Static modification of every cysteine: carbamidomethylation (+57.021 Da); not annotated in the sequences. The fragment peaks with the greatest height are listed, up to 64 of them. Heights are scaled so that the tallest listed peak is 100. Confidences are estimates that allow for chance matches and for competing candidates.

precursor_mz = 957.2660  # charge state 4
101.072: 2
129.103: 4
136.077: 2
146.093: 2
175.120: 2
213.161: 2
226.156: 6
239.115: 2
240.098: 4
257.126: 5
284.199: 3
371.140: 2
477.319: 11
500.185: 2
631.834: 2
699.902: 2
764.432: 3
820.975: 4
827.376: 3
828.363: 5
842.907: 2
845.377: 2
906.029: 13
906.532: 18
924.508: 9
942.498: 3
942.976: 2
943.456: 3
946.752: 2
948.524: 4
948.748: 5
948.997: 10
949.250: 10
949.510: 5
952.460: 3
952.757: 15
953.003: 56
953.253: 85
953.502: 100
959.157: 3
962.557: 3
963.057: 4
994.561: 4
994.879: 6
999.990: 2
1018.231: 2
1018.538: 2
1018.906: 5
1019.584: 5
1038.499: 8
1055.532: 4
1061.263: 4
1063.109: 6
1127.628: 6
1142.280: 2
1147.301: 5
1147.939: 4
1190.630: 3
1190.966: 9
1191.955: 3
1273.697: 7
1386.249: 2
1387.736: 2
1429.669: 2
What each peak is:
175.12,y1 +R
477.32,y8²⁺
699.90,y13²⁺
764.43,y14²⁺ +E
820.98,y15²⁺ +L
906.03,y17²⁺ +GL
962.56,y18²⁺ +L
1019.58,y19²⁺ +N
1063.11,y20²⁺ +S
1127.63,y21²⁺ +E
1273.70,y23²⁺ +YE
1386.25,y25²⁺ +PK
924.51,y25³⁺
994.56,y27³⁺ +PL
1018.23,y28³⁺ +A
1190.63,y32³⁺
257.13,b2 +QQ
845.38,b7
1055.53,b9 +PL
239.12,b2-H2O
240.10,b2-NH3
371.14,b3-NH3
500.19,b4-NH3
827.38,b7-H2O
828.36,b7-NH3
1038.50,b9-NH3
631.83,b11-H2O²⁺
842.91,b14-NH3²⁺
999.99,b17-NH3²⁺
101.07,a1
952.76,prec-H2O⁴⁺
953.00,prec-NH3⁴⁺
284.20,int LGL
136.08,imm. Y
906.53,y17²⁺ M+1
953.25,prec-NH3⁴⁺ M+1
953.50,prec-NH3⁴⁺ M+2
963.06,y18²⁺ M+1
1190.97,y32³⁺ M+1
Suggested sequence: QQMEEKAPLPKYEESNLGLLESSVGDSRLPLVLR, probability 90%
Molecular formula: C167H277N45O55S
Theoretical neutral mass: 3824.9982 Da
Precursor mass error: +9.6 ppm
Intensity explained: 82%
Bond coverage: 15 of 33
Protein: Actin-histidine N-methyltransferase (SETD3, Q86TU7)
Residues: 491-524
Organism: Homo sapiens
Measured neutral mass: 3825.035 Da

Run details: Sample source (organism): Homo sapiens. Recorded for this sample: extract: whole proteome; method: triplex SILAC (light/medium/heavy), basic reversed-phase fractionation, Q Exactive; silac mix: light DMSO, medium lenalidomide 1 uM, heavy lenalidomide 10 uM; fraction: 16. The digesting enzyme was trypsin. Dissociation method: HCD.